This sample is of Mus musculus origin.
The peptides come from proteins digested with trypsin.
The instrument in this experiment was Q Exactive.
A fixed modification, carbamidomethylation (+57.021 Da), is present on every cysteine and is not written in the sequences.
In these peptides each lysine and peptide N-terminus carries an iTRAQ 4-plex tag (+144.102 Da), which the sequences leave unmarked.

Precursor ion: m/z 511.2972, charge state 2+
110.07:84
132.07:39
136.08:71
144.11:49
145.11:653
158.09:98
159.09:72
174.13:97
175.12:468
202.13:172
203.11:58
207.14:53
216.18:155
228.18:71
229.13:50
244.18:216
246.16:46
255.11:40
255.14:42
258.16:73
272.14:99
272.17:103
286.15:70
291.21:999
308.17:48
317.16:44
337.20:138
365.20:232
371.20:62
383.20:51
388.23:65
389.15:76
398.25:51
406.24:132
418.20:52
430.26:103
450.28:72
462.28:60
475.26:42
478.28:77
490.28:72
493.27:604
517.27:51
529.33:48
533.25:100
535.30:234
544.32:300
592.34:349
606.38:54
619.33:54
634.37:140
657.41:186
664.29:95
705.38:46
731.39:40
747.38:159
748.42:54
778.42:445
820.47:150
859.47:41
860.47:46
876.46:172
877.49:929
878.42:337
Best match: GYIGVVNR [high]
PTMs: only the fixed ones | Formula: C43[13C]3H76N13[15N]O12 | Monoisotopic mass: 1020.5838 Da | Error: -3.9 ppm | Matched intensity: 34% | Cleavages seen: 6 of 7
Annotation: 136.08 immonium Y | 145.11 intact tag | 158.09 y1-17 | 174.13 a1 | 175.12 y1 | 202.13 b1 | 272.14 y2-17 | 337.20 a2 | 365.20 b2 | 371.20 y3-17 | 388.23 y3 | 450.28 a3 | 478.28 b3 | 535.30 b4 | 544.32 y5 | 606.38 a5 | 634.37 b5 | 657.41 y6 | 820.47 y7